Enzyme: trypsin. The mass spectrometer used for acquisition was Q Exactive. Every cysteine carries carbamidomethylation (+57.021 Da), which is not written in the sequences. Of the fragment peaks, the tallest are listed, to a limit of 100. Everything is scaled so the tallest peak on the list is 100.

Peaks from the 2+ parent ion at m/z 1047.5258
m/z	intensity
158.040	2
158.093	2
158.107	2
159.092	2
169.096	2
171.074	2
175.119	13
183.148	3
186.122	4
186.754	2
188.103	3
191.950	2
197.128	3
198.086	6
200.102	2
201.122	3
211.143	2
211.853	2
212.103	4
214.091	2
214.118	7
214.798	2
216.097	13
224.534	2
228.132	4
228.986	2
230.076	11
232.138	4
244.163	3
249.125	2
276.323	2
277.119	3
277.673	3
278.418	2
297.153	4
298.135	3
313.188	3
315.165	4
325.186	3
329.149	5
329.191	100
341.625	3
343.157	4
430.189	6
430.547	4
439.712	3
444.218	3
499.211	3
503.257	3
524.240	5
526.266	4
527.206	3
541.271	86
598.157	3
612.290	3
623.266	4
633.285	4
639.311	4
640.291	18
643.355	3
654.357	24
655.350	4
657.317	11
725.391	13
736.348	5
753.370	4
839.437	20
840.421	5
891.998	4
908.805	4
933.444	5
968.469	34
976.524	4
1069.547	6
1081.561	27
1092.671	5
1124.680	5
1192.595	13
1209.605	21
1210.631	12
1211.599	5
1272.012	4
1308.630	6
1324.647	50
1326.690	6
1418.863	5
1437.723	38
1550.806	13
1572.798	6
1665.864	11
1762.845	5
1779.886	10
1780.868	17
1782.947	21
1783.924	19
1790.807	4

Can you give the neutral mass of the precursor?
It comes to 2093.037 Da, via (m/z − 1.00728) × 2.

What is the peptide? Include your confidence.
NTVDNLLDQLENALPDGPR
Conf.: 0.99

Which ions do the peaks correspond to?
{"175.119": "y1", "329.191": "y3", "444.218": "y4", "541.271": "y5", "654.357": "y6", "725.391": "y7", "839.437": "y8", "968.469": "y9", "1081.561": "y10", "1209.605": "y11", "1324.647": "y12", "1437.723": "y13", "1550.806": "y14", "1779.886": "y16", "216.097": "b2", "315.165": "b3", "430.189": "b4", "657.317": "b6", "158.093": "y1-NH3", "524.240": "y5-NH3", "1192.595": "y11-NH3", "1762.845": "y16-NH3", "198.086": "b2-H2O", "297.153": "b3-H2O", "298.135": "b3-NH3", "527.206": "b5-NH3", "639.311": "b6-H2O", "640.291": "b6-NH3", "753.370": "b7-NH3", "188.103": "a2", "183.148": "internal-LP-CO", "201.122": "internal-TV", "211.143": "internal-LP", "228.132": "internal-NL", "230.076": "internal-DN", "343.157": "internal-DNL"}

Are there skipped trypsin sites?
No site was missed.

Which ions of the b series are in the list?
b2, b3, b4 and b6.

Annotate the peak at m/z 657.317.
m/z 657.317 is assigned as b6, that is, the first 6 residues (NTVDNL), charge 1+.